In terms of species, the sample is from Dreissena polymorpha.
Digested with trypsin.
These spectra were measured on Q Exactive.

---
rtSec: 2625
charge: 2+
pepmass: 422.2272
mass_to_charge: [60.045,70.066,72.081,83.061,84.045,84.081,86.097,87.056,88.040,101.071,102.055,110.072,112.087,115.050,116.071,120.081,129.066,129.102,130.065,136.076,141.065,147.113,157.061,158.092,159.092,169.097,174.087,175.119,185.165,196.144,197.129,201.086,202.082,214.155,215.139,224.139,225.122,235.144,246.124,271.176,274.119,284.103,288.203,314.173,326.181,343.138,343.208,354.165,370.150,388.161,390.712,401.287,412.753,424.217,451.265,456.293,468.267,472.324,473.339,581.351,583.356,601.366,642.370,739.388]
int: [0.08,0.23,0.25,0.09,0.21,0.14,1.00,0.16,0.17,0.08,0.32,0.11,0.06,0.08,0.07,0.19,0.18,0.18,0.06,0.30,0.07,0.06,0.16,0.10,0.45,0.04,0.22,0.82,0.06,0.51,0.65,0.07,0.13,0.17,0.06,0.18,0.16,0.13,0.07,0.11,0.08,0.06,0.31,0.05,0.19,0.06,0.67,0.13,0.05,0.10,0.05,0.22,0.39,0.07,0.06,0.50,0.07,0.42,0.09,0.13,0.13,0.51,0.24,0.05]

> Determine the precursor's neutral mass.
It is 842.440 Da, since (m/z − 1.00728) × 2 gives that value.

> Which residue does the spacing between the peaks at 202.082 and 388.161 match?
With a residue mass of 186.079, tryptophan (W) matches the gap of 186.079.

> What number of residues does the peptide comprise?
7 residues long.

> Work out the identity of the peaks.
175.119 y1 +R
343.208 y3 +PA
456.293 y4 +L
642.370 y5 +W
202.082 b2 +NS
388.161 b3 +W
158.092 y1-NH3
326.181 y3-NH3
370.150 b3-H2O
87.056 a1
174.087 a2
60.045 imm(S)
70.066 imm(P)
86.097 imm(L/I)
112.087 imm(R-NH3)
159.092 imm(W)

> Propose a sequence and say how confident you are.
NSWLPAR - secure, 98%

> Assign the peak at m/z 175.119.
The peak at m/z 175.119 comes from y1, that is, the last residue (R), charge 1+.